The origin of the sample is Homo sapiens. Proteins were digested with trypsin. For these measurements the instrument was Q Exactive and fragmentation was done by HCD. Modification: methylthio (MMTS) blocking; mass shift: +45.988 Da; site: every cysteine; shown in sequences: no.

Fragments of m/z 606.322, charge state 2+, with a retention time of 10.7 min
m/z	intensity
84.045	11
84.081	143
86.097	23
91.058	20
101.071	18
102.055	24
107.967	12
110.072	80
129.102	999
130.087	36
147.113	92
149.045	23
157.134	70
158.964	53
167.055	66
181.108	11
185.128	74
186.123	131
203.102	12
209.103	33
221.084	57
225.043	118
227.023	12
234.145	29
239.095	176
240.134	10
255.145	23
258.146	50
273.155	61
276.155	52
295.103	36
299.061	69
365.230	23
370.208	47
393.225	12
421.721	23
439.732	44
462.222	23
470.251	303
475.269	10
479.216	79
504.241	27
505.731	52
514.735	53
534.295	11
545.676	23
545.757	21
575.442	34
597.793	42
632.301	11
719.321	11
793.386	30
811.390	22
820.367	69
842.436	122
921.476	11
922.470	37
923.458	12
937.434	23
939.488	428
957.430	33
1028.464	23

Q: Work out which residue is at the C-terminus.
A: Lysine (K).

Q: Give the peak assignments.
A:
y1 147.11
y2 276.16
y4 504.24
y5 632.30
y7 842.44
y7^2+ 421.72
y8 939.49
y8^2+ 470.25
y9^2+ 534.30
b3 273.16
b4 370.21
y1-H2O 129.10
y1-NH3 130.09
y2-H2O 258.15
y8-H2O 921.48
y8-NH3 922.47
b3-H2O 255.15
imm(E-H2O) 84.05
imm(K-NH3) 84.08
imm(L/I) 86.10
imm(Q) 101.07
imm(E) 102.06

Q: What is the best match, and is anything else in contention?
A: SGKPPLQNNEK (prob. 0.99)

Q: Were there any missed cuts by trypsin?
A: It has none.